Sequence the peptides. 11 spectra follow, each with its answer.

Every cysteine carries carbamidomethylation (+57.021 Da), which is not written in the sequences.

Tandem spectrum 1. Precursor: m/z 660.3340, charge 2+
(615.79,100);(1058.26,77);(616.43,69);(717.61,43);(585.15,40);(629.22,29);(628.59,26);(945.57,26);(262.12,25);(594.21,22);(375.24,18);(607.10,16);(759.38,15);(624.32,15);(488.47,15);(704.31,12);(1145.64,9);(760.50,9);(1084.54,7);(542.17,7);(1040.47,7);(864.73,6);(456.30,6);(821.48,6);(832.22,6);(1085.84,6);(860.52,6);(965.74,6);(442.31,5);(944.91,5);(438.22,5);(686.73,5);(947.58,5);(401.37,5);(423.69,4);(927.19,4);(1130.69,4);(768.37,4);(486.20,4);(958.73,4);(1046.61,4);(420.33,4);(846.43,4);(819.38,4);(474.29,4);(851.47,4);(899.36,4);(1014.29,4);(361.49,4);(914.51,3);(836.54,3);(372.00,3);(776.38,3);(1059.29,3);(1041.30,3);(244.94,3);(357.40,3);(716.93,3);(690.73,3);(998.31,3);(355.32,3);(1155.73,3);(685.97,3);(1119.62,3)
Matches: {"(-17.03)-QNETFTQLISR": "99%"}
Calculated mass: 1318.6517 Da
Precursor error: +1.3 ppm
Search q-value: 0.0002
Fragment annotation:
262.12 y2
375.24 y3
488.47 y4
616.43 y5
717.61 y6
965.74 y8
355.32 b3
456.30 b4
704.31 b6
945.57 b8
1145.64 b10
947.58 y8-H2O
438.22 b4-H2O
585.15 b5-H2O
1040.47 b9-H2O
1041.30 b9-H2O isotope

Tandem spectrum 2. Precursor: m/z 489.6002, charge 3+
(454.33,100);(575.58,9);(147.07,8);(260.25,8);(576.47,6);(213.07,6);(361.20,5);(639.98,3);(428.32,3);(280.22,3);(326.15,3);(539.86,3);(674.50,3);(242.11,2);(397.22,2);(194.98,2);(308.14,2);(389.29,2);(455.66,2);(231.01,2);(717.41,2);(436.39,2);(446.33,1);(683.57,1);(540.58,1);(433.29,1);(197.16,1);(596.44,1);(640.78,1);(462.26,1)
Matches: {"TSKPLEHVADIEK": "90%"}
Calculated mass: 1465.7777 Da
Precursor error: +0.8 ppm
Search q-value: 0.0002
Fragment annotation:
147.07 y1
674.50 y6
639.98 y11²⁺
539.86 b10²⁺
575.58 y5 or y10²⁺

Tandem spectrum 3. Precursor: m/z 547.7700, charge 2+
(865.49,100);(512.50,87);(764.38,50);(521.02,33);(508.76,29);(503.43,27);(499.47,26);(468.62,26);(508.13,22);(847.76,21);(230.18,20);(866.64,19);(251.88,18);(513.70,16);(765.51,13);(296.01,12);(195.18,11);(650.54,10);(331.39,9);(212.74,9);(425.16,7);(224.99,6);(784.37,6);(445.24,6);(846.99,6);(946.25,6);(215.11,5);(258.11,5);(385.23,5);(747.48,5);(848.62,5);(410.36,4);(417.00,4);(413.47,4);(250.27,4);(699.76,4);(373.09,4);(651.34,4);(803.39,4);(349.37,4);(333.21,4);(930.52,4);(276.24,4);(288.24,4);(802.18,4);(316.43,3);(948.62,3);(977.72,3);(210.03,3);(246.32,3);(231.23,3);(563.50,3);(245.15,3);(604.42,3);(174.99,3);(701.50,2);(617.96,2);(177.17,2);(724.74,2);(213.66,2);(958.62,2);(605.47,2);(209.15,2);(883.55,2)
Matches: {"TQTNSSSIEK": "99%"}
Calculated mass: 1093.5251 Da
Precursor error: +0.3 ppm
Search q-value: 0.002
Fragment annotation:
276.24 y2
563.50 y5
650.54 y6
764.38 y7
865.49 y8
230.18 b2
331.39 b3
445.24 b4
948.62 b9
747.48 y7-NH3
930.52 b9-H2O
765.51 y7 isotope
866.64 y8 isotope

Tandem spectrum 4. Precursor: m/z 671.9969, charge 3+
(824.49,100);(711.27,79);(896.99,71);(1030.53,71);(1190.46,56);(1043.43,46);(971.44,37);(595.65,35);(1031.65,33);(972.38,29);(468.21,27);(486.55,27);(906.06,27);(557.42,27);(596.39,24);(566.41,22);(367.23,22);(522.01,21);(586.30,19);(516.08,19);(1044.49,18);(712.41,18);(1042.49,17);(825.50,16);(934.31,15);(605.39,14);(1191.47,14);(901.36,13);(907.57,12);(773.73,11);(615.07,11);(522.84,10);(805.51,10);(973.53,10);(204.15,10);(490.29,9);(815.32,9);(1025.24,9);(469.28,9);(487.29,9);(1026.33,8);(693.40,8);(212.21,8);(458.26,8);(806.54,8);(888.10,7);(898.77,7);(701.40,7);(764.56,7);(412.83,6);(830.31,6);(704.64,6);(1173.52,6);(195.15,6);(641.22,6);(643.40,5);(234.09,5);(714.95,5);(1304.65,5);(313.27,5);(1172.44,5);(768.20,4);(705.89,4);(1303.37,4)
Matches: {"ISNTAVDEAAAFIDQTYGK": "99%"}
Calculated mass: 2012.9691 Da
Precursor error: -0.1 ppm
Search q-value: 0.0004
Fragment annotation:
204.15 y2
367.23 y3
468.21 y4
711.27 y6
412.83 y7²⁺
971.44 y8
1042.49 y9
522.01 y9²⁺
557.42 y10²⁺
714.95 y13²⁺
764.56 y14²⁺
907.57 y17²⁺
487.29 b5
586.30 b6
701.40 b7
830.31 b8
901.36 b9
1043.43 b11
1190.46 b12
595.65 b12²⁺
773.73 b15²⁺
906.06 b17²⁺
934.31 b18²⁺
705.89 y13-H2O²⁺
1172.44 b12-H2O
1173.52 b12-NH3
643.40 b13-H2O²⁺
815.32 b16-H2O²⁺
896.99 b17-H2O²⁺
486.55 b10²⁺ or y8²⁺
824.49 b16²⁺ or y7
469.28 y4 isotope
712.41 y6 isotope
1044.49 b11 isotope
1191.47 b12 isotope

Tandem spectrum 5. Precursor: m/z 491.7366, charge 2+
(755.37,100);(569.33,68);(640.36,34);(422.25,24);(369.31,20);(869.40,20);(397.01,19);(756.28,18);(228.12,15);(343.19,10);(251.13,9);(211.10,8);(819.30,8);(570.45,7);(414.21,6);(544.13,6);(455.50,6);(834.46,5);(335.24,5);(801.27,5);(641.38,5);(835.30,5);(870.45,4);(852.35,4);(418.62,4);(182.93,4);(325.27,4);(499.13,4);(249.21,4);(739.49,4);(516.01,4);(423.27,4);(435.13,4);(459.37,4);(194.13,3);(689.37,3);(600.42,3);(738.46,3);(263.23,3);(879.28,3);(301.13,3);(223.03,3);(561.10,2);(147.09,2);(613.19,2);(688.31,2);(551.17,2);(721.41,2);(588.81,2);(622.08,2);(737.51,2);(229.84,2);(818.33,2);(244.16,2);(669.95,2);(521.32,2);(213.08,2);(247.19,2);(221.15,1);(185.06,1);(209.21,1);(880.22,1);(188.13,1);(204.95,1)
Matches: {"LNDAFSGMK": "99%"}
Calculated mass: 981.4590 Da
Precursor error: -0.3 ppm
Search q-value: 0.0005
Fragment annotation:
147.09 y1
335.24 y3
422.25 y4
569.33 y5
640.36 y6
755.37 y7
869.40 y8
228.12 b2
343.19 b3
414.21 b4
369.31 y7-H2O²⁺
852.35 y8-NH3
211.10 b2-NH3
325.27 b3-H2O
688.31 b7-NH3
818.33 b8-H2O
819.30 b8-NH3
423.27 y4 isotope
570.45 y5 isotope
641.38 y6 isotope
756.28 y7 isotope
870.45 y8 isotope

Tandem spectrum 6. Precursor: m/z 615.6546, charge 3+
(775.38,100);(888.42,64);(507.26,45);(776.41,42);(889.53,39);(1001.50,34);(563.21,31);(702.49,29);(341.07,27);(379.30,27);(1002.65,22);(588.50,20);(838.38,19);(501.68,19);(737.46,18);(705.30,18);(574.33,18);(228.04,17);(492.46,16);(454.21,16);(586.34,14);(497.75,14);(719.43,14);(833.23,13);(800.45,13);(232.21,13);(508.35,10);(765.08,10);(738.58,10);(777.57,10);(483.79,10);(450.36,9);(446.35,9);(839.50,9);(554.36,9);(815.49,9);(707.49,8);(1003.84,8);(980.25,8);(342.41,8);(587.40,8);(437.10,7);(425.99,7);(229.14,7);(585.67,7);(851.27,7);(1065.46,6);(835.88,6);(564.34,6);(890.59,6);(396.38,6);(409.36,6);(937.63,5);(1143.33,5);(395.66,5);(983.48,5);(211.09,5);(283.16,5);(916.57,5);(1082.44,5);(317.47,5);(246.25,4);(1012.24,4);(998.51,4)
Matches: {"NPALPFTTSTLQQEAAR": "90%"}
Calculated mass: 1843.9428 Da
Precursor error: -0.5 ppm
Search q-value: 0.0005
Fragment annotation:
246.25 y2
446.35 y4
574.33 y5
702.49 y6
815.49 y7
916.57 y8
283.16 b3
396.38 b4
765.08 b14²⁺
800.45 b15²⁺
835.88 b16²⁺
379.30 b4-NH3
563.21 b11-H2O²⁺

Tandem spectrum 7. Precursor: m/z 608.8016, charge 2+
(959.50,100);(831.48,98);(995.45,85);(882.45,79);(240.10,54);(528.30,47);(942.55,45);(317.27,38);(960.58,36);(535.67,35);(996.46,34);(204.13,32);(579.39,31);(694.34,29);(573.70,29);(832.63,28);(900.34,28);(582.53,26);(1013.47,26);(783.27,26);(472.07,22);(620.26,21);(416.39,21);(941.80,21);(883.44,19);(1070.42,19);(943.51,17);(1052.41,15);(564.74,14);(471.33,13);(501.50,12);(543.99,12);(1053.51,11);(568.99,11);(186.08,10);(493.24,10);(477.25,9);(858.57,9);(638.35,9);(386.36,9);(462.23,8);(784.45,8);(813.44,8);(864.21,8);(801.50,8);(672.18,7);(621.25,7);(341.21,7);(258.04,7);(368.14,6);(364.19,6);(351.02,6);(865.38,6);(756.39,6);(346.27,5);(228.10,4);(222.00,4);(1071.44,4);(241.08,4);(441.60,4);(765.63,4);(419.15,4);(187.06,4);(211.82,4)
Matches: {"(+42.01)-SQQHDYVIGK": "99%"}
Calculated mass: 1215.5884 Da
Precursor error: +0.2 ppm
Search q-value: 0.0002
Fragment annotation:
204.13 y2
317.27 y3
579.39 y5
694.34 y6
831.48 y7
959.50 y8
258.04 b2
638.35 b5
801.50 b6
900.34 b7
1013.47 b8
1070.42 b9
186.08 y2-H2O
813.44 y7-H2O
240.10 b2-H2O
368.14 b3-H2O
620.26 b5-H2O
783.27 b6-H2O
882.45 b7-H2O
995.45 b8-H2O
1052.41 b9-H2O
416.39 y4 or y7²⁺
784.45 b6-H2O isotope
832.63 y7 isotope
883.44 b7-H2O isotope
960.58 y8 isotope
996.46 b8-H2O isotope
1071.44 b9 isotope

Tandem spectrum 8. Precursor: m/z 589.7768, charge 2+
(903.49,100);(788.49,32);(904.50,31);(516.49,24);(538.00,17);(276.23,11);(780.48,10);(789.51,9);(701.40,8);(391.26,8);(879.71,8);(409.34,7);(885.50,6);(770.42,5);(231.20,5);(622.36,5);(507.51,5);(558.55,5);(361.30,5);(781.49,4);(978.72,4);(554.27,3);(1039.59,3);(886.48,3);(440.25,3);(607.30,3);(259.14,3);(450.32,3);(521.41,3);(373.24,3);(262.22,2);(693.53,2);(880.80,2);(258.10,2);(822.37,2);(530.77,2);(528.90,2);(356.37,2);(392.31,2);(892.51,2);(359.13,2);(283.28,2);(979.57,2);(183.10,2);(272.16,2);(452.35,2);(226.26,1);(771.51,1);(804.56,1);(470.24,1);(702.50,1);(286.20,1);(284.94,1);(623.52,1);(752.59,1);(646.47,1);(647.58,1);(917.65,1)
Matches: {"FKDSEYFSR": "99%"}
Calculated mass: 1177.5404 Da
Precursor error: -1.1 ppm
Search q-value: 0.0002
Fragment annotation:
262.22 y2
409.34 y3
701.40 y5
788.49 y6
903.49 y7
516.49 y8²⁺
276.23 b2
607.30 b5
554.27 y4-H2O
885.50 y7-H2O
258.10 b2-H2O
259.14 b2-NH3
373.24 b3-H2O
702.50 y5 isotope
789.51 y6 isotope
904.50 y7 isotope

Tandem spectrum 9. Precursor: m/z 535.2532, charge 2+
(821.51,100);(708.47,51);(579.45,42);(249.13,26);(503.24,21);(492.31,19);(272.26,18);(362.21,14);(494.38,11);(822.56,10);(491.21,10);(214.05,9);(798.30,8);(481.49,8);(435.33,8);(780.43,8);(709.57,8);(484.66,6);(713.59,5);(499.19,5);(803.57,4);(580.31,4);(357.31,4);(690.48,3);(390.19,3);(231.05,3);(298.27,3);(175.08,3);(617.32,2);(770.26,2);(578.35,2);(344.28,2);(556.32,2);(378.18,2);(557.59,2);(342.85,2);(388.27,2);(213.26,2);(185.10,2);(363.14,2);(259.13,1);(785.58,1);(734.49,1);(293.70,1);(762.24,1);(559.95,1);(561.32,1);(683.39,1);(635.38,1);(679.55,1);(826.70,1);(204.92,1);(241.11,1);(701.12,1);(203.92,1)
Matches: {"TM(+15.99)IESGYPR": "99%"}
Calculated mass: 1068.4910 Da
Precursor error: +0.8 ppm
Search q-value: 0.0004
Fragment annotation:
175.08 y1
272.26 y2
435.33 y3
492.31 y4
579.45 y5
708.47 y6
821.51 y7
249.13 b2
362.21 b3
491.21 b4
578.35 b5
798.30 b7
690.48 y6-H2O
803.57 y7-H2O
231.05 b2-H2O
617.32 b6-H2O
780.43 b7-H2O
363.14 b3 isotope
580.31 y5 isotope
709.57 y6 isotope
822.56 y7 isotope

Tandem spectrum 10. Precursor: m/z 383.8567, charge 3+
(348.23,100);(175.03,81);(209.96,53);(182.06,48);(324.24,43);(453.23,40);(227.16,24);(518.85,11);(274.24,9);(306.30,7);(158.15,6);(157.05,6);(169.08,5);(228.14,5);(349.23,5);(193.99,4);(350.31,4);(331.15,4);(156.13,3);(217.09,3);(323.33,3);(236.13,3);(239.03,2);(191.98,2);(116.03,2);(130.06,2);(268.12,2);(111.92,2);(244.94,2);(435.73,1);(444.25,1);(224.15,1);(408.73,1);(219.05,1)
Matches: {"LMAETEKGDR": "85%"}
Calculated mass: 1148.5496 Da
Precursor error: -1.1 ppm
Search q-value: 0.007
Fragment annotation:
175.03 y1
453.23 y8²⁺
518.85 y9²⁺
158.15 y1-NH3
227.16 b2-H2O
217.09 a2

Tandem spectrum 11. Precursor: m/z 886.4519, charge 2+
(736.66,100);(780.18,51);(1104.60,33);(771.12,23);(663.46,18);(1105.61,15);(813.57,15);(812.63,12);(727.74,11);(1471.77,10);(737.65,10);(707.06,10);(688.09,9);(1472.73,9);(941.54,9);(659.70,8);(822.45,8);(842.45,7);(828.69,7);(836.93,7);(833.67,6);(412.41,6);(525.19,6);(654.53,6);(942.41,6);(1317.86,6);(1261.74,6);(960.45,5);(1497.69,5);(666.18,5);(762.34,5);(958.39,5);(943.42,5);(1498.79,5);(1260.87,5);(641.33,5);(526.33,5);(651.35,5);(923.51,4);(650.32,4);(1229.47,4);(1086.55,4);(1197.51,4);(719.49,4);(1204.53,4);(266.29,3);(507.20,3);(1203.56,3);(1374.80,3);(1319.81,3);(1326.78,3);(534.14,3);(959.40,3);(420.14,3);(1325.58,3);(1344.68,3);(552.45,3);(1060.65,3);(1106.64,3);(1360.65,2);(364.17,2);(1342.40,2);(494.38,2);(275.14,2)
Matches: {"VNSPGGGVYESAEIHKK": "99%"}
Calculated mass: 1770.8901 Da
Precursor error: -0.5 ppm
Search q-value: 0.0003
Fragment annotation:
275.14 y2
412.41 y3
525.19 y4
654.53 y5
812.63 y7
941.54 y8
1104.60 y9
1203.56 y10
1260.87 y11
1317.86 y12
659.70 y12²⁺
1374.80 y13
688.09 y13²⁺
1471.77 y14
736.66 y14²⁺
780.18 y15²⁺
836.93 y16²⁺
960.45 b10
1360.65 b14
1497.69 b15
923.51 y8-H2O
1086.55 y9-H2O
727.74 y14-H2O²⁺
771.12 y15-H2O²⁺
494.38 b6-H2O
552.45 b7-NH3
650.32 b8-H2O
651.35 b8-NH3
1229.47 b13-H2O
813.57 b16²⁺ or b9-H2O
1105.61 y9 isotope
1472.73 y14 isotope
1498.79 b15 isotope

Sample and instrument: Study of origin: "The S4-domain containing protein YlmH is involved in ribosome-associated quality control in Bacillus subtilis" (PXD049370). The material is from Bacillus subtilis subsp. subtilis str. 168. FLAG-tagged protein pulled down with anti-FLAG M2 beads from LB-grown cells, SDS-PAGE, in-gel trypsin digestion, C18 cleanup; Easy-nLC 1200, 50 cm C18 column, 60 min gradient, Q Exactive Plus, HCD, label-free. The digestion used trypsin. The instrument used was Q Exactive Plus. Fragment m/z values are accurate only to about 0.5.